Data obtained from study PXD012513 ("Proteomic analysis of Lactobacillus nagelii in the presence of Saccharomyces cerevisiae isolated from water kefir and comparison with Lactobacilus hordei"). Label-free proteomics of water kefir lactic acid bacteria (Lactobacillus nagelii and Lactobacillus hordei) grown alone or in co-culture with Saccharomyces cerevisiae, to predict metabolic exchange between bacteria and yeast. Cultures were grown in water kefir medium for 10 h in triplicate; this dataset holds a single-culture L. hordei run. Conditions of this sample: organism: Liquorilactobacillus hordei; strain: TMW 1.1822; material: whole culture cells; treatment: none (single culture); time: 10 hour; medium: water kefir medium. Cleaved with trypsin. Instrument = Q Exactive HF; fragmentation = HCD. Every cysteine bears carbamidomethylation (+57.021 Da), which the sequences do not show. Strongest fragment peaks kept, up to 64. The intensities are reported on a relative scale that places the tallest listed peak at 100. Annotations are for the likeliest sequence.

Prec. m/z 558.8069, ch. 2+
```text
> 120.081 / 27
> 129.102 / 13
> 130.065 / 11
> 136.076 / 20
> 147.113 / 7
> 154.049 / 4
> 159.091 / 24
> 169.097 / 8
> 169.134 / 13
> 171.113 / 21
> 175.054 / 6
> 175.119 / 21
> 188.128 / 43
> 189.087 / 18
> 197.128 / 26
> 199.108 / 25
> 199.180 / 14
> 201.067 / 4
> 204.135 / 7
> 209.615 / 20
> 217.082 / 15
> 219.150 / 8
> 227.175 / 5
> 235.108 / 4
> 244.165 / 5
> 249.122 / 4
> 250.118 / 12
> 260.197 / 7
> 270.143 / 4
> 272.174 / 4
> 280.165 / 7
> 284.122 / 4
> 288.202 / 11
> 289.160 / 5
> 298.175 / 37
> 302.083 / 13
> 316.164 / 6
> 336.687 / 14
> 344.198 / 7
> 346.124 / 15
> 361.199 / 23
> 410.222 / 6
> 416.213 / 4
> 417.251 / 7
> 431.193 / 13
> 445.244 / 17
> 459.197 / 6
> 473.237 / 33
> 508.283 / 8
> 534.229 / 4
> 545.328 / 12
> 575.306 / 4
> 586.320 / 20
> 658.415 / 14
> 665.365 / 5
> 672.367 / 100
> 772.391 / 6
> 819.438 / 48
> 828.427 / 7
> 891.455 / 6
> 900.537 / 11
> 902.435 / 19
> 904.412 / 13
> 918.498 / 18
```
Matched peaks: Imm-F at 120.081, a2 at 171.113, y1 at 175.119, b2 at 199.108, b3-H2O at 280.165, b3 at 298.175, y6 2+ at 336.687, internal PVF at 344.198, y7 2+ at 410.222, a4 at 417.251, b4 at 445.244, y9 2+ at 508.283, y6 at 672.367, y7 at 819.438, y8 at 918.498
Call: TPVFPTLADR
Assignment confidence: high
Chemical formula: C51H81N13O15
Calculated mass: 1115.5975 Da
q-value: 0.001
From protein: GTPase Obg (obgE, A0A3S6QQ17)
Position in protein: 337-346
Organism: Liquorilactobacillus hordei
Precursor neutral mass: 1115.599 Da
Apparently also in the isolation window: SEEIIGEVIK, 2+, precursor 558.81. Ions: y1 at 147.113, b2 at 217.082, y2 at 260.197, b3 at 346.124, y5 at 545.328, y6 at 658.415, y8 at 900.537